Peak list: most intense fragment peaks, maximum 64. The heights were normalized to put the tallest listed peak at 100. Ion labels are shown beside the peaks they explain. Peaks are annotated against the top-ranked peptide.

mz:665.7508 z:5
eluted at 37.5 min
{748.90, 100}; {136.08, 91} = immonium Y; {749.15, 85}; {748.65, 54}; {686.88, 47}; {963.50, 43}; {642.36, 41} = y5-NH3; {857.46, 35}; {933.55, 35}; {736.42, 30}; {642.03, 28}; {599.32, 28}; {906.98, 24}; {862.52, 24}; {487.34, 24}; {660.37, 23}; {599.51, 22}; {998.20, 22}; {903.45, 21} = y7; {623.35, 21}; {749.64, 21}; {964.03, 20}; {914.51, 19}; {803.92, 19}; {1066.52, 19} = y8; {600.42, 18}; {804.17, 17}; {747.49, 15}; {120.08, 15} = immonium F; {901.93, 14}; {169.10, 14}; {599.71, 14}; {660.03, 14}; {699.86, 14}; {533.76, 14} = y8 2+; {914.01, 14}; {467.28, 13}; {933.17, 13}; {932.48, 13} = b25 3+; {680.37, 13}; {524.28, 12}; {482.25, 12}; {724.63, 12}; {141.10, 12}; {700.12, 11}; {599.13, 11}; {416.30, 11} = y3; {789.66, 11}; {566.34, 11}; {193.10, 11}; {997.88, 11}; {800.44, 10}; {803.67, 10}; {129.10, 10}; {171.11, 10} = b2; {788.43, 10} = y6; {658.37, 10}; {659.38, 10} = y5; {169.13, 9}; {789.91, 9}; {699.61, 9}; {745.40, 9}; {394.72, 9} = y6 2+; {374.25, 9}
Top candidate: IGYPVMVRPSFVLGGRGMEVIYDEENLKR
Match probability: 0.90
Also possible: -
Modified residues: none; Chemical formula: C149H238N40O42S2; Theoretical neutral mass: 3323.7159 Da; Intensity explained: 19%; Cleavages seen: 7 of 28; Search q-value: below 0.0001; Residues the ladder does not order: I1-G2, Y3-I21, L27-R29
Likely also present: APLNQVGPEGVADFLAIRK, 3+, precursor 665.71. Ions: b2 169.10, y4 487.34, b5 524.28, y5 600.42, b6 623.35, b7 680.37, y6 747.49, y7 862.52, y8 933.55

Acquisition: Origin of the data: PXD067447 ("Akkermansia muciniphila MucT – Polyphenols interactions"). In terms of species, the sample is from Akkermansia muciniphila ATCC BAA-835. The sample: strain: MucT (ATCC BAA-835); material: cells; medium: basal medium; treatment: vehicle control; time: 21 h. Peptides were produced with trypsin as the protease. Instrument used: Orbitrap Exploris 480. Fragmentation used: HCD.